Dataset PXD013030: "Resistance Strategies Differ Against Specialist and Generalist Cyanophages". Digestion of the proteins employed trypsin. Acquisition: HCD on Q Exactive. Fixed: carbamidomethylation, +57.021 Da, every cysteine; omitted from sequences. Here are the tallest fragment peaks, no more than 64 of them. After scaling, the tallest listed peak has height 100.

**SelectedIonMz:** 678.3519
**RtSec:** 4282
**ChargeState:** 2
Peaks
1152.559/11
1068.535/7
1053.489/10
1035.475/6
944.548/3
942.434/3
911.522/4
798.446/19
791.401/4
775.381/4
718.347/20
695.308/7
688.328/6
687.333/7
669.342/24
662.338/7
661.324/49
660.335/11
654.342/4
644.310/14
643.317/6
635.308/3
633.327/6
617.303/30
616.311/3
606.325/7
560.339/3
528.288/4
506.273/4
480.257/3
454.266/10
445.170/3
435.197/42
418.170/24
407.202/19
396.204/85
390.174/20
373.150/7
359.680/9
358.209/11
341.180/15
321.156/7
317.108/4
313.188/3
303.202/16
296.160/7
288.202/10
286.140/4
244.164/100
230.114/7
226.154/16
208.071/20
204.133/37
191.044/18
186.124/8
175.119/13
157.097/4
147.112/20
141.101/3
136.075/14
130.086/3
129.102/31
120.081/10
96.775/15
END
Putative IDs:
1. SGGDQLHTGTVVGK (0.99)
Modified residues: none
Formula: C56H94N18O21
Precursor mass error: +3.8 ppm
Share of listed intensity explained: 26%
Observed mass: 1354.689 Da
Stretches of unproven order: S1-G2, G3-D4, G9-V11
Fragment ions:
147.11	y1
204.13	y2
303.20	y3
560.34	y6
798.45	y8
911.52	y9
606.33	y12²⁺
317.11	b4
445.17	b5
695.31	b7
1053.49	b11
1152.56	b12
129.10	y1-H2O
130.09	y1-NH3
186.12	y2-H2O
390.17	b8-NH3²⁺
1035.48	b11-H2O
669.34	p-H2O²⁺
480.26	internal QLHT